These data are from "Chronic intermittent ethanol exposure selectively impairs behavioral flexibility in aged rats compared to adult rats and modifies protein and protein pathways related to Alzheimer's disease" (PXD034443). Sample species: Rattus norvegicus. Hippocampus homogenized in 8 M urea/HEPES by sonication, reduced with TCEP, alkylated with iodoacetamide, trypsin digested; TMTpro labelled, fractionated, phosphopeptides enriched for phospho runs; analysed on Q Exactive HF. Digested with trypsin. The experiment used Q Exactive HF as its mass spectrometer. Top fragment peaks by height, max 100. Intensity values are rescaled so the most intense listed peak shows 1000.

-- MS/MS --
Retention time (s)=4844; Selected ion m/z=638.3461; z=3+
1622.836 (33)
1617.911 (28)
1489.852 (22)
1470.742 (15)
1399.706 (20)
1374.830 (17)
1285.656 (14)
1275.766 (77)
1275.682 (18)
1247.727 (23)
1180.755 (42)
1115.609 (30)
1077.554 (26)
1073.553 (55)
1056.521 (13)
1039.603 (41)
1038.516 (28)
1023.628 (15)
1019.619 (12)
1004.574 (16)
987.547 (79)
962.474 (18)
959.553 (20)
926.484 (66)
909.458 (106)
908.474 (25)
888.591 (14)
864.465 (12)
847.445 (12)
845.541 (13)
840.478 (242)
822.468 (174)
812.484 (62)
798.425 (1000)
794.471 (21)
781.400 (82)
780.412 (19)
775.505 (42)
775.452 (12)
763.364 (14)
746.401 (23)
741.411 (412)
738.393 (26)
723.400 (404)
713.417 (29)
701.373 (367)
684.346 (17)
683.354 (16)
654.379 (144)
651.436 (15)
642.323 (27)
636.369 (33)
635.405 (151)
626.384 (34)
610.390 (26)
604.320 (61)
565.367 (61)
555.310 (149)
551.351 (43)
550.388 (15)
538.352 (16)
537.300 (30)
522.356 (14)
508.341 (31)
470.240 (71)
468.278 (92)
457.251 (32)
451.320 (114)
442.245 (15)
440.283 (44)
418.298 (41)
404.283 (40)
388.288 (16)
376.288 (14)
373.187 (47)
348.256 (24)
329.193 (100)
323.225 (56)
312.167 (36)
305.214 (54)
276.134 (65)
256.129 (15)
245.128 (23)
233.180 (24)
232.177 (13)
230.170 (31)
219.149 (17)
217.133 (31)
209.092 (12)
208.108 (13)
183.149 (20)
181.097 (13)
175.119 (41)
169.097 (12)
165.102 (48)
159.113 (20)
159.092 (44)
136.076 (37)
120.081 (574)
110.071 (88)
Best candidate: (+304.21)-YSVSVFQPPFQPGR
Confidence: 99%
Modifications: a TMTpro tag on the N-terminus
Molecular formula: C84[13C]7H134N20[15N]2O23
Calculated mass: 1912.0168 Da
Precursor mass error: -0.2 ppm
Cleavages seen: 12 of 13
Protein match: Ubiquitin carboxyl-terminal hydrolase 19 (Usp19, Q6J1Y9)
Residues: 905-918
Protein's organism: Rattus norvegicus
Order taken from the database: P12-G13
Peak identities: y7 798.425 | imm. F 120.081 | b4 741.411 | b4-H2O 723.400 | y6 701.373 | b5 840.478 | b5-H2O 822.468 | b2 555.310 | b3 654.379 | y8-NH3 909.458 | y3 329.193 | b1 468.278 | y7-NH3 781.400 | b6 987.547 | internal FQPP 470.240 | y8 926.484 | internal FQ 276.134 | a5 812.484 | y5 604.320 | y9 1073.553 | whole tag 305.214 | y3++ 165.102 | internal FQP 373.187 | a1 440.283 | y1 175.119 | imm. Y 136.076 | y3-NH3 312.167 | a3 626.384 | b3-H2O 636.369 | y4 457.251 | internal PF-CO 217.133 | b7 1115.609 | b2-H2O 537.300 | a4 713.417 | internal PF 245.128 | a6 959.553 | y6-NH3 684.346 | y9-NH3 1056.521